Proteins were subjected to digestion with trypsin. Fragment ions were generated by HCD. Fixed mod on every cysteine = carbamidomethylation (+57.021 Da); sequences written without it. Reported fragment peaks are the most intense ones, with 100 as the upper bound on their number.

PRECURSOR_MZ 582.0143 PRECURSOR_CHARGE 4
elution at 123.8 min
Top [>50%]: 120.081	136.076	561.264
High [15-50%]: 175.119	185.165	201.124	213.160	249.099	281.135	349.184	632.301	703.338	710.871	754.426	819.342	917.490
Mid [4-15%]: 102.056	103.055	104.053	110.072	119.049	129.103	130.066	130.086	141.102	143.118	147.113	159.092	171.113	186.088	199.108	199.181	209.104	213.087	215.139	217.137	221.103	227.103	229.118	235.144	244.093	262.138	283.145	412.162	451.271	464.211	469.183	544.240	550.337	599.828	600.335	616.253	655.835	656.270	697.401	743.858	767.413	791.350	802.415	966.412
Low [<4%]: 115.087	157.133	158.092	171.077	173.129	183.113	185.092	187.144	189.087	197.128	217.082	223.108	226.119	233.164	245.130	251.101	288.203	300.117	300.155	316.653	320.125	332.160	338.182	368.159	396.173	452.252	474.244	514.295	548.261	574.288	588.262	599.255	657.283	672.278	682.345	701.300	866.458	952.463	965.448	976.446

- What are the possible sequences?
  {"AHQDFGYFYGSSYVAAPDSSR": 0.99}

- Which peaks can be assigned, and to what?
  - immonium Y, 136.076
- immonium F, 120.081
- y5, 561.264
- y5²⁺, 281.135
- y7, 703.338
- y1, 175.119
- y3, 349.184
- b7, 819.342
- y6, 632.301
- immonium H, 110.072
- b8, 966.412
- y4, 464.211
- int(VA-CO), 143.118
- int(VA), 171.113
- b2, 209.104
- int(PD), 213.087
- a7, 791.350
- y5-NH3, 544.240
- int(QD), 244.093
- y1-NH3, 158.092
- y6²⁺, 316.653
- int(PD-CO), 185.092
- int(DFG), 320.125
- int(SY), 251.101
- y3-NH3, 332.160
- b12-NH3²⁺, 672.278
- int(PDS), 300.117
- int(FGY), 368.159
- b5, 599.255
- int(SY-CO), 223.108

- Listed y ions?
  y1, y3, y4, y5, y6 and y7.